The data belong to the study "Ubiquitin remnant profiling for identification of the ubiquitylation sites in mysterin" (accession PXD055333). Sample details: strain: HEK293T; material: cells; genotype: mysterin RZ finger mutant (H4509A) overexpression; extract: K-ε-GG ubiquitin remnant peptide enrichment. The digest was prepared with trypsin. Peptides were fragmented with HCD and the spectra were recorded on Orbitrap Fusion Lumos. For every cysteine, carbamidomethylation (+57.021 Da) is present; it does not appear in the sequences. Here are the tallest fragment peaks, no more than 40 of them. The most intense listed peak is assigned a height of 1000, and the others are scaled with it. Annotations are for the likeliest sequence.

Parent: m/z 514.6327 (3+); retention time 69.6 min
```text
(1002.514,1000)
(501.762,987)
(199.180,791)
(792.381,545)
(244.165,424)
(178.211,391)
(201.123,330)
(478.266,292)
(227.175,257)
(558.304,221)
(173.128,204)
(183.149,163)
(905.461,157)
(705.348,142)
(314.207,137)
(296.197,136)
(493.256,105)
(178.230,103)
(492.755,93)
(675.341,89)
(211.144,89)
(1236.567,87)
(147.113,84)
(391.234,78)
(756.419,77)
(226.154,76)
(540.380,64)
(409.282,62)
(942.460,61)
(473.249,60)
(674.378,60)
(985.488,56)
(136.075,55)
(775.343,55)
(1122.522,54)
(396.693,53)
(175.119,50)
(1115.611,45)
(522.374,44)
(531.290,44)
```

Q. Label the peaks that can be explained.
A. y1 +R = 175.119, y4 +CQK[GG] = 705.348, y5 +S = 792.381, y5++ = 396.693, y6 +L = 905.461, y7 +P = 1002.514, y7++ = 501.762, y8 +L = 1115.611, y8++ = 558.304, b2 +LL = 227.175, b3 +S = 314.207, b5 +LL = 540.380, y5-NH3 = 775.343, y7-NH3 = 985.488, y7-H2O++ = 492.755, b3-H2O = 296.197, b4-H2O = 409.282, a2 = 199.180, LS-CO internal = 173.128, LP-CO internal = 183.149, LS internal = 201.123, LP internal = 211.144, y7-H2O++ isotope = 493.256

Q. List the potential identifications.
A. {"LLSLLPLSCQK[GG]R": "confident, 99%"}

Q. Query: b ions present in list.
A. b2, b3 and b5.